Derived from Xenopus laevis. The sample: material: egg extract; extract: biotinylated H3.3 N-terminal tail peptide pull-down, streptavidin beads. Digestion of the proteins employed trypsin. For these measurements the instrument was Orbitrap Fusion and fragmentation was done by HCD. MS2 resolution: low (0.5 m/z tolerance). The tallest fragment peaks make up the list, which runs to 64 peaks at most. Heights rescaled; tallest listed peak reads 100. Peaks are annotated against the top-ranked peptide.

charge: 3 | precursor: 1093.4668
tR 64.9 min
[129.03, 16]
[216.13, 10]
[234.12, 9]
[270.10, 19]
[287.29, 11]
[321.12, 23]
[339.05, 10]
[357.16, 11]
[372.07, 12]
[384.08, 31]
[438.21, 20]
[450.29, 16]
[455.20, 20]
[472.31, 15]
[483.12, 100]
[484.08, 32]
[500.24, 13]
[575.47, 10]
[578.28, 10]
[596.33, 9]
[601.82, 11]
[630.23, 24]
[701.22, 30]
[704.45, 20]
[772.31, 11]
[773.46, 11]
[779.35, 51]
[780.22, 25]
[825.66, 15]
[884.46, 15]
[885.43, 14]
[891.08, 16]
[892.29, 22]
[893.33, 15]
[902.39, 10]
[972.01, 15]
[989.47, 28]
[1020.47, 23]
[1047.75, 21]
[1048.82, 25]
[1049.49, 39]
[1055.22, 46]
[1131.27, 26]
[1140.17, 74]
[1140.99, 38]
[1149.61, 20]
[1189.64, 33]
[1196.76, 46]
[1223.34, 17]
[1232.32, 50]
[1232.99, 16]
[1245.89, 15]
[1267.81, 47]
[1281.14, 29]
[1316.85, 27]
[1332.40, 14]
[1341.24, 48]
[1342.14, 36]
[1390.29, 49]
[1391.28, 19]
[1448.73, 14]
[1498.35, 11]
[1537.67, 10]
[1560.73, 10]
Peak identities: 483.12: b5-17, 1140.17: y20-98^2+, 779.35: y7, 1232.32: y22-98^2+, 1390.29: y24^2+, 1341.24: y24-98^2+, 1267.81: y23-98^2+, 1196.76: y21-98^2+, 484.08: b5-17 M+1, 384.08: b4-17, 701.22: b14-98^2+ or b7-17, 1281.14: y22^2+, 989.47: y17-98^2+, 1316.85: y23^2+, 780.22: y7 M+1, 630.23: b6-17, 1020.47: y9, 321.12: y3, 892.29: y8, 704.45: y12^2+, 1149.61: y10, 270.10: b3-17, 891.08: y15^2+, 129.03: y1-18, 450.29: y4, 884.46: b9-18, 1245.89: y21^2+, 893.33: y8 M+1, 472.31: a5, 500.24: b5, 287.29: b3, 1498.35: y27-98^2+ or b14, 772.31: b8-17, 216.13: y2-18, 578.28: y5, 575.47: y10^2+, 902.39: b9, 234.12: y2
First choice: QGTNVFAALGEDQS[Phospho]DEEEEEQISNKESSK
Match confidence: 80%